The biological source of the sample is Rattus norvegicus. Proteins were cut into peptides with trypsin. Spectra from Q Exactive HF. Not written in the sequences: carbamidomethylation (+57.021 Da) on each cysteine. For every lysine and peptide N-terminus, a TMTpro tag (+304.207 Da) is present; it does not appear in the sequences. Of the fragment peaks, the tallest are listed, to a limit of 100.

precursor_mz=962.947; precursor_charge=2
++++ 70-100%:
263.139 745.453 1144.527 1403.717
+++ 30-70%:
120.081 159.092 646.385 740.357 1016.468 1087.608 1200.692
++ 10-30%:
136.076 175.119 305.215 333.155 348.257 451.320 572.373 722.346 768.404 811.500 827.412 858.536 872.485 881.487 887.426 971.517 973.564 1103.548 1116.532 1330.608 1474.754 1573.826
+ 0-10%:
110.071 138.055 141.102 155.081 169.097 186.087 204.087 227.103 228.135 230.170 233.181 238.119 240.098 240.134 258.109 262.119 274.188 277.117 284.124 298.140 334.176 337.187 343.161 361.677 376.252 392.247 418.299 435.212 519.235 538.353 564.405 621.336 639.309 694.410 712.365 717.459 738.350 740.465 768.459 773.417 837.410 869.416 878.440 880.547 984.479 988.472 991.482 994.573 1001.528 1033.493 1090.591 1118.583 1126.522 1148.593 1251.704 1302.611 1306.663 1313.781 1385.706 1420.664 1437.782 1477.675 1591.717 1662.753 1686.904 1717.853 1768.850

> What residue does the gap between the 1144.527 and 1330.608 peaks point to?
gap=186.081; residue=tryptophan (W); residue mass=186.079

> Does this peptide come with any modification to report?
None to report.

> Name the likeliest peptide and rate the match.
SCSTFEQWFNAPF
Confidence: almost certain

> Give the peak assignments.
imm(F) (120.081), imm(W) (159.092), y2 (263.139), intact tag (305.215), internal-FNA (333.155), y3 (334.176), b1 (392.247), internal-WFNA (519.235), b3 (639.309), a4 (712.365), b4-H2O (722.346), b4 (740.357), b5-H2O (869.416), b5 (887.426), a6 (988.472), b6 (1016.468), a7 (1116.532), b7-H2O (1126.522), b7 (1144.527), a8 (1302.611), b8 (1330.608), b9 (1477.675), b10 (1591.717), b11 (1662.753)

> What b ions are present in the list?
b1, b3, b4, b5, b6, b7, b8, b9, b10 and b11.

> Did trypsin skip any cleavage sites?
The peptide contains none.